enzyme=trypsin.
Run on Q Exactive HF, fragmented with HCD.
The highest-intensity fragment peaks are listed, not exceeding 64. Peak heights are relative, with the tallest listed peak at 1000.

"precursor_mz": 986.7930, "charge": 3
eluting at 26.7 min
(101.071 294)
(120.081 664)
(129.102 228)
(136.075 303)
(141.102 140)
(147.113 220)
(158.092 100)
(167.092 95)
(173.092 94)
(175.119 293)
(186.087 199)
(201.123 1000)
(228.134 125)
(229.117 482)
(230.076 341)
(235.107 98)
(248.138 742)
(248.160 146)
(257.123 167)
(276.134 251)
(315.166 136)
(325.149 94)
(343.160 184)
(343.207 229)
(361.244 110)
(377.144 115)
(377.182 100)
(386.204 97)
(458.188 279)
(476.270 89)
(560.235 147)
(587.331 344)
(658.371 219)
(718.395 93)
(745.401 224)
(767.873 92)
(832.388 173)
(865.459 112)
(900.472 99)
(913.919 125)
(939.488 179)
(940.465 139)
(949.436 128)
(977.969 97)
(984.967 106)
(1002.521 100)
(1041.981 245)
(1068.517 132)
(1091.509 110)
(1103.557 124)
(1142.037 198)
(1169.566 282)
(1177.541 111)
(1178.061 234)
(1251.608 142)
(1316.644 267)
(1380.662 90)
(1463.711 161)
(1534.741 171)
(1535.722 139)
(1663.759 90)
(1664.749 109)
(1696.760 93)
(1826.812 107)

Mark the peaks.
175.119 → y1+ +R
343.207 → y3+ +PA
587.331 → y5+ +PF
658.371 → y6+ +A
745.401 → y7+ +S
939.488 → y8+ +H[Carbamidomethyl]
1068.517 → y9+ +E
1169.566 → y10+ +T
1316.644 → y11+ +F
1463.711 → y12+ +F
1534.741 → y13+ +A
767.873 → y13++
1663.759 → y14+ +E
832.388 → y14++
913.919 → y15++ +Y
949.436 → y16++ +A
984.967 → y17++ +A
1041.981 → y18++ +N
1091.509 → y19++ +V
1142.037 → y20++ +T
1177.541 → y21++ +A
229.117 → b2+ +DL
343.160 → b3+ +N
458.188 → b4+ +D
158.092 → y1-NH3+
325.149 → b3-H2O+
201.123 → a2+
315.166 → a3+
173.092 → int. AT
186.087 → int. NA
228.134 → int. LN
230.076 → int. ND
235.107 → int. AY
257.123 → int. NAA
377.144 → int. NDF
386.204 → int. ATVN
120.081 → imm. F
136.075 → imm. Y
1664.749 → y14+ isotope

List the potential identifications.
1. DLNDFATVNAAYEAFFTEH[Carbamidomethyl]SAPFPAR, good, 90%

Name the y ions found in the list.
y1, y3, y5, y6, y7, y8, y9, y10, y11, y12, y13, y14, y15, y16, y17, y18, y19, y20 and y21.